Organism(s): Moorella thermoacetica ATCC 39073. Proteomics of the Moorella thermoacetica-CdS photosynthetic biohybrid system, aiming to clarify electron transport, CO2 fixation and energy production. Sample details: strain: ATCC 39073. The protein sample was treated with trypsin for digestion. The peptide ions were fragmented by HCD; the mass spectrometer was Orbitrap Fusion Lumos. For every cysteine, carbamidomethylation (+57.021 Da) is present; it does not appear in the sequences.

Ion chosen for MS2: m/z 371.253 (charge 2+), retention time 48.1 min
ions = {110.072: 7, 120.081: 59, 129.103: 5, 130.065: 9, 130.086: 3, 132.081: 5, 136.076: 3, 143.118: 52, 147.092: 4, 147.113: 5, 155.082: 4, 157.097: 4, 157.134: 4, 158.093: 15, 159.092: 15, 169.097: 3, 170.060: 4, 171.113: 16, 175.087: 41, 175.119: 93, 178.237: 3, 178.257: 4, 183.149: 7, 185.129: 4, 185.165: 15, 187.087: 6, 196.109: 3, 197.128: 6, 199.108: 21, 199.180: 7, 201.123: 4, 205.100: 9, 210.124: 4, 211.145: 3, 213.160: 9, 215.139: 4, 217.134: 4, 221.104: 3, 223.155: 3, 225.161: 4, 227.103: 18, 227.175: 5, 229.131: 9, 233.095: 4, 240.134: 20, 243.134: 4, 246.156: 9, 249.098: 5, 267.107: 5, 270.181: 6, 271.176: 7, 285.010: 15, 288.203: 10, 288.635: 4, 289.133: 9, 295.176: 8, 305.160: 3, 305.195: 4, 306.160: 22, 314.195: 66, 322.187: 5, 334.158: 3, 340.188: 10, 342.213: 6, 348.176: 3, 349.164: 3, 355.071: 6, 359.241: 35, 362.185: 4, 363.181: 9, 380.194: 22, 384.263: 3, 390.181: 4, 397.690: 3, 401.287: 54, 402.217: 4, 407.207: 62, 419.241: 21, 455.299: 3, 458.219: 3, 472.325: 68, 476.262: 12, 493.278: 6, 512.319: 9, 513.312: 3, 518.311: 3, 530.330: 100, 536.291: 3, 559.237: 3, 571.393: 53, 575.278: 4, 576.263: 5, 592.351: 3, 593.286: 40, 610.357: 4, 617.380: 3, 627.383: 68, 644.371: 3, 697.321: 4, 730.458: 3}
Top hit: GLVLLAR
Chance of being right: 45%
Close rivals: GIVLLAR (prob. 45%)
Fragment annotation for the first candidate:
175.119: y1
246.156: y2
359.241: y3
472.325: y4
571.393: y5
171.113: b2
270.181: b3
158.093: y1-NH3
229.131: y2-NH3
342.213: y3-NH3
455.299: y4-NH3
143.118: a2